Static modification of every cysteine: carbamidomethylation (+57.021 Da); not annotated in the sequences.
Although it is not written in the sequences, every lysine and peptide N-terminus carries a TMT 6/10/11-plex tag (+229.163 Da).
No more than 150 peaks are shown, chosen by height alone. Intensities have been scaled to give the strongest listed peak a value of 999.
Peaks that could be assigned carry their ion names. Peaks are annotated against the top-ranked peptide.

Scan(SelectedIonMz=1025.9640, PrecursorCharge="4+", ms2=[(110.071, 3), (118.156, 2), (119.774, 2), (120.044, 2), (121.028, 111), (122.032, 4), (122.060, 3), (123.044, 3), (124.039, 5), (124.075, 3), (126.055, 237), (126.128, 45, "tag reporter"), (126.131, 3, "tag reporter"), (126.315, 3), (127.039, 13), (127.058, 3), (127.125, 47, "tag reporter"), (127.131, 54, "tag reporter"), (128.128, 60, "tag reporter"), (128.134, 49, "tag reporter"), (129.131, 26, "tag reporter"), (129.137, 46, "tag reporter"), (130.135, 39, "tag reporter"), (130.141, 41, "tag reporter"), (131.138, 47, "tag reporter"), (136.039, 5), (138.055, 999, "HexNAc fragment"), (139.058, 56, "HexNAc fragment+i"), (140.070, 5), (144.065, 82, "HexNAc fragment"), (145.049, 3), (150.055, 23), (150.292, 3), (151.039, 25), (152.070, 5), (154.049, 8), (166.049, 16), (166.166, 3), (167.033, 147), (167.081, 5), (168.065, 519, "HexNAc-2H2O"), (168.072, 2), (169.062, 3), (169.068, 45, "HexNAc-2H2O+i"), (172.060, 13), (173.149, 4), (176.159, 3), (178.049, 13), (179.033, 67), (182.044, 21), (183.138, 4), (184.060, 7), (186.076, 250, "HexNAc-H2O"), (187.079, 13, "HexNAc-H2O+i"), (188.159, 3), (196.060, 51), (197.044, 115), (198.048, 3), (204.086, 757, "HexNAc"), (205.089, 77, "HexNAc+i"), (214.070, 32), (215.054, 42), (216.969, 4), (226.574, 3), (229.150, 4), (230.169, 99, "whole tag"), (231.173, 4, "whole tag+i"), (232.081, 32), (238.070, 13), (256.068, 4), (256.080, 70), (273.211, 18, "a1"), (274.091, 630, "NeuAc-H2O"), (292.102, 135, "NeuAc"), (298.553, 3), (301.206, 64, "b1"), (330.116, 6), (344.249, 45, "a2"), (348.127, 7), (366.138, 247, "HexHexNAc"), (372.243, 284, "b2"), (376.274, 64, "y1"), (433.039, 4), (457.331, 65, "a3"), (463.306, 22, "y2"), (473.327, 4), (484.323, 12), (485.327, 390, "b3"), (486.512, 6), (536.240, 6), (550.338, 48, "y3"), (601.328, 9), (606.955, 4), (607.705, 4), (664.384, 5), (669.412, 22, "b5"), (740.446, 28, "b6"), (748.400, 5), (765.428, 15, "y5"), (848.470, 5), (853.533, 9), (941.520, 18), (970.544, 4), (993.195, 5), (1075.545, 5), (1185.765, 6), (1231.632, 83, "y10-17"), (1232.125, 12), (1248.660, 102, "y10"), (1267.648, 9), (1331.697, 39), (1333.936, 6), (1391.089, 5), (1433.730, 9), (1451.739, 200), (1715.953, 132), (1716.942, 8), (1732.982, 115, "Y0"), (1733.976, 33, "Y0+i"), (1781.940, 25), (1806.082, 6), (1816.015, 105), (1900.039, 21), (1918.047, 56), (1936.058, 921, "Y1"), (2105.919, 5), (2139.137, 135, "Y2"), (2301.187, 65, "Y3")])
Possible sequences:
  AAIPSALDTN(+2366.83)SSK as its M+1 isotope [90%]
Modifications: an N-glycan of composition HexNAc4Hex6NeuAc2 on N10
Chemical formula: C159[13C]8H277N23[15N]2O91
Theoretical neutral mass: 4098.8025 Da
Cleavages seen: 9 of 12
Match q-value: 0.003
Protein: Galectin-3-binding protein (LGALS3BP, Q08380)
Protein positions: 542-554
Precursor neutral mass: 4099.827 Da (M+1 peak)
Residues the ladder does not order: P4-S5, L7-D8, T9-N10

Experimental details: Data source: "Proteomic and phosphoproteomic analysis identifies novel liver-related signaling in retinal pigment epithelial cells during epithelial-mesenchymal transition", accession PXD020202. The sample was taken from Homo sapiens. Sample conditions: strain: hiPSC-derived retinal pigment epithelium (from IMR-90 fibroblast iPSCs); material: cells. Protease for the digest: trypsin. Acquired on Q Exactive. Where isotope peaks gave a fragment's charge, it was converted to its singly charged m/z.